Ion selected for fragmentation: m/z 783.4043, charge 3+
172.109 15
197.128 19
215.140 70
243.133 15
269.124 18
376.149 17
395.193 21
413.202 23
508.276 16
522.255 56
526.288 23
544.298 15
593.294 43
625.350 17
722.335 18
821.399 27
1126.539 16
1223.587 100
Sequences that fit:
1. EISTIIVPNGTPGFTVEAPYDK, probability 90%
Modified residues: none
Chemical formula: C107H166N24O35
Calculated monoisotopic mass: 2347.1947 Da
Error: -1.6 ppm
Neutral mass: 2347.191 Da
Residues whose order the peaks leave open: E1-I2, S3-I5, I6-T11, G13-T15, P19-K22
Labelled peaks: int(VP) at 197.128; a2 at 215.140; b2 at 243.133; int(PNG) at 269.124; int(PYD) at 376.149; b4-H2O at 413.202; y4 at 522.255; b5-H2O at 526.288; b5 at 544.298; y5 at 593.294; y6 at 722.335; y7 at 821.399; y10 at 1126.539; y11 at 1223.587

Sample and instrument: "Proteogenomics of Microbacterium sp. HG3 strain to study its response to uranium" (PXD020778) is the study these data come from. The sample is from Microbacterium sp. Recorded for this sample: strain: HG3. Protease used: trypsin. The peptides were measured on Q Exactive HF.